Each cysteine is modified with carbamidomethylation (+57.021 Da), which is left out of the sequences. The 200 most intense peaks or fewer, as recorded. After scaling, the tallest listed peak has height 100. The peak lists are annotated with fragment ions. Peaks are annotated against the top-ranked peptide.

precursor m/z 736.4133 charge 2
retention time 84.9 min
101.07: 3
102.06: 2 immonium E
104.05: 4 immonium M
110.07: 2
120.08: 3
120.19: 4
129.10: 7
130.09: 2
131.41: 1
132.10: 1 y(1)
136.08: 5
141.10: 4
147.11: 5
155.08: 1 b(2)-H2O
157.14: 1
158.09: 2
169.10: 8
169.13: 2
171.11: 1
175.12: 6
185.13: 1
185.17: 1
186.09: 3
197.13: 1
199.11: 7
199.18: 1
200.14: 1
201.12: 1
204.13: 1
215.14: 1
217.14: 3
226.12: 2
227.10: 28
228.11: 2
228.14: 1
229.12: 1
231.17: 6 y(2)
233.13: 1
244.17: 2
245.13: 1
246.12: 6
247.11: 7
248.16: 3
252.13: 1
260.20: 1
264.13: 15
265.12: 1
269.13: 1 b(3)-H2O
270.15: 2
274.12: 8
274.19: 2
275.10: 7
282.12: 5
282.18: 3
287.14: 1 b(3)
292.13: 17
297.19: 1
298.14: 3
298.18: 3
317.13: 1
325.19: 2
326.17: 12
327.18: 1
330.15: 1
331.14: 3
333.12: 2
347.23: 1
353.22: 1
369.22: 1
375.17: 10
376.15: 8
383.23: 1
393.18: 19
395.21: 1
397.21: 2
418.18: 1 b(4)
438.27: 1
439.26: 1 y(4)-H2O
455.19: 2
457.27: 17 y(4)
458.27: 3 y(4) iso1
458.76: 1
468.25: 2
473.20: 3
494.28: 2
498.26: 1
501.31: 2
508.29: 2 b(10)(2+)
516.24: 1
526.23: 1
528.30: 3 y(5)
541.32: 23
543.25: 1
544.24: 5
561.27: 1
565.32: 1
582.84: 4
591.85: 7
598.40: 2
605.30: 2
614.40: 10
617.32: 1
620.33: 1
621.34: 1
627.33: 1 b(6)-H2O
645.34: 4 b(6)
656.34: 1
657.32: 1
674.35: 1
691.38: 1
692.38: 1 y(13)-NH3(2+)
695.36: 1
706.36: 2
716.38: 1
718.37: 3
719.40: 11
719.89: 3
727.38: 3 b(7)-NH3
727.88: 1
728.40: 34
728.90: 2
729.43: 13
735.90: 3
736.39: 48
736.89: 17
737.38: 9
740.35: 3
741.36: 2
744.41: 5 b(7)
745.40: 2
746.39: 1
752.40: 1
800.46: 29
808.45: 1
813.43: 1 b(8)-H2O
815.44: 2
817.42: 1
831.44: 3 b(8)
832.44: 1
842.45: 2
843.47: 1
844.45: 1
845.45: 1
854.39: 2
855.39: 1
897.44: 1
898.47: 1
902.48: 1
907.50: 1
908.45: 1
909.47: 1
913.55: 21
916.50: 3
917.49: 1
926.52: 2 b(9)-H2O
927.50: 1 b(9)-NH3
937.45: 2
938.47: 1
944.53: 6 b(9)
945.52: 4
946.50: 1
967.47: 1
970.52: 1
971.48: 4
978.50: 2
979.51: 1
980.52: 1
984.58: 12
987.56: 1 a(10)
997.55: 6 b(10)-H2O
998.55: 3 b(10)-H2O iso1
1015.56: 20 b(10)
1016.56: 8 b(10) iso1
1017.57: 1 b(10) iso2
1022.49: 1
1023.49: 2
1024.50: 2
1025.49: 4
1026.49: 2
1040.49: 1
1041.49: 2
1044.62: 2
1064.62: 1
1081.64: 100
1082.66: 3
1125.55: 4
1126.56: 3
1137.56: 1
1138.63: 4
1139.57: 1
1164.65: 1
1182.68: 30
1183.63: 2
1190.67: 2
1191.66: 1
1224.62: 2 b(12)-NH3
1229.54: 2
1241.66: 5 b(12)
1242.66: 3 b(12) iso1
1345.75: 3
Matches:
- ATNMKVVSLAPEVL (very likely, 90%)
Elemental formula: C65H114N16O20S
Error: +0.3 ppm
Matched intensity: 14%
Cleavages seen: 9 of 13
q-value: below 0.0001
Observed mass: 1470.812 Da
Likely co-fragmented peptide: QYTPALADLNIVR/2 at m/z 737.41, with y(1) 175.12, y(2) 274.19, b(2) 292.13, b(3) 393.18, y(4) 501.31, b(5) 561.27, y(5) 614.40, y(6) 729.43, y(7) 800.46, y(8) 913.55, y(9) 984.58, y(10) 1081.64, y(11) 1182.68, y(12) 1345.75

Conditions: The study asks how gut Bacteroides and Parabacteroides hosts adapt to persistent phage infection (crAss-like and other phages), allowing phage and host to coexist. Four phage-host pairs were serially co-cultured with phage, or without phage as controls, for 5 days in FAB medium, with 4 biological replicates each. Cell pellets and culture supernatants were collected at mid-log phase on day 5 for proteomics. Protein digestion was performed with trypsin. MS/MS on Orbitrap Exploris 480, fragmentation by HCD.